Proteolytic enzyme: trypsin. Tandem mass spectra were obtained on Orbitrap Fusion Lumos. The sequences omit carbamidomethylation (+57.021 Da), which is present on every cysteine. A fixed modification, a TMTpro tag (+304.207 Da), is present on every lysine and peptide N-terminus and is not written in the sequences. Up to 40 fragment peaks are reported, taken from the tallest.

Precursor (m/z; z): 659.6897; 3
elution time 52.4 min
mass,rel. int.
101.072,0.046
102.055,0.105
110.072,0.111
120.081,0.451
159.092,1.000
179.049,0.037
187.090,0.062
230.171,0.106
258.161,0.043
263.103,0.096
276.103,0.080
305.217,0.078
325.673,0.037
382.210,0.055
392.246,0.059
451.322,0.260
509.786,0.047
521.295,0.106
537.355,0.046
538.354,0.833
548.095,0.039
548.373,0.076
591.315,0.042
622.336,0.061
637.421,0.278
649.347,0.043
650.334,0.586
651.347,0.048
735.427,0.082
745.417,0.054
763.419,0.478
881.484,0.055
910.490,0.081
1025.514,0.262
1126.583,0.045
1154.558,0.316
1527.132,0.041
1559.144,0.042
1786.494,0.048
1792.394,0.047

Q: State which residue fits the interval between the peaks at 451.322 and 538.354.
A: The difference is 87.032, which corresponds to serine (S), residue mass 87.032.

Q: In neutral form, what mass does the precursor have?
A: M = (m/z − 1.00728) × 3 = 1976.047 Da.

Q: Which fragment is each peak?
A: {"immonium W": 159.09, "y2": 538.35, "b3": 650.33, "b4": 763.42, "immonium F": 120.08, "b7": 1154.56, "y3": 637.42, "b6": 1025.51, "y1": 451.32, "b2": 521.30, "immonium E": 102.06, "int. FD": 263.10, "a4": 735.43, "b5": 910.49, "tag ion": 305.22, "a3": 622.34, "b1": 392.25}

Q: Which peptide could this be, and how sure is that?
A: SEELFDEWVSK
P(correct): 99%